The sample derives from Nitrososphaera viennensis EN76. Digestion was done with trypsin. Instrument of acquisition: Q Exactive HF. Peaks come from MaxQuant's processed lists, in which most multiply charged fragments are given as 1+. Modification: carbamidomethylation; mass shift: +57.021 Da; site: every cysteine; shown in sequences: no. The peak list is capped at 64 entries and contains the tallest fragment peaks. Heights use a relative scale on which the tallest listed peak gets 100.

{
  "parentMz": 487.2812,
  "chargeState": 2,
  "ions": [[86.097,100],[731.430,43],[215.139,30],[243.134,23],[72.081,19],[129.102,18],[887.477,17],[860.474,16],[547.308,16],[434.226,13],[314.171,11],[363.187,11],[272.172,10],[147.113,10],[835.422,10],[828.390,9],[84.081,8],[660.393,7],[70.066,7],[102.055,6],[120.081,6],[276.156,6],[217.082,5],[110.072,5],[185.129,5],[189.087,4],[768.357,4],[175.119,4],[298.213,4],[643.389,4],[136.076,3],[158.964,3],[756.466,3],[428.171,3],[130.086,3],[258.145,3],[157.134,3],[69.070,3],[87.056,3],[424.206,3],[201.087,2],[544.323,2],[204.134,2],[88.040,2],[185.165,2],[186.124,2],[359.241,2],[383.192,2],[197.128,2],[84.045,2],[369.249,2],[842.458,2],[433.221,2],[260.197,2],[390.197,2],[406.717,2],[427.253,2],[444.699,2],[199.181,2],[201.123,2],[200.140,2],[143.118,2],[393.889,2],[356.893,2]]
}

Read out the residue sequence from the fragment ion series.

For the precursor at m/z 487.2812 in charge state 2+, the neutral mass is 972.548 Da.

Starting from water plus a proton (19.018), the y series reads from the C-terminus:
y1 147.113: +128.095 = K
y2 276.156: +129.043 = E
y3 363.187: +87.031 = S
y4 434.226: +71.039 = A
y5 547.308: +113.082 = L/I
y6 660.393: +113.085 = L/I
y7 731.430: +71.037 = A
y8 860.474: +129.044 = E
Beyond the last y ion, up to the whole peptide (MH+): 113.08 = L/I

In the b series, reading runs from the N-terminus and begins at a proton (1.007):
b2 243.134: +242.127 = a mass that would fit E + L/I, or K + N
b3 314.171: +71.037 = A
b4 427.253: +113.082 = L/I

Result: IEAIIASEK, 972.549 Da (calculated). The ladders do not distinguish L from I.

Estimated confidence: 99%
Peak annotations: 86.10 -> immonium L/I, 731.43 -> y7, 215.14 -> a2, 243.13 -> b2, 129.10 -> y1-H2O, 860.47 -> y8, 547.31 -> y5, 434.23 -> y4, 314.17 -> b3, 363.19 -> y3, 147.11 -> y1, 84.08 -> immonium K-NH3, 660.39 -> y6, 102.06 -> immonium E, 276.16 -> y2, 217.08 -> internal-SE, 185.13 -> internal-AI, 189.09 -> internal-SE-CO, 298.21 -> internal-AII, 130.09 -> y1-NH3, 258.15 -> y2-H2O, 157.13 -> internal-AI-CO, 201.09 -> internal-EA, 84.05 -> immonium E-H2O, 369.25 -> internal-AIIA, 842.46 -> y8-H2O, 427.25 -> b4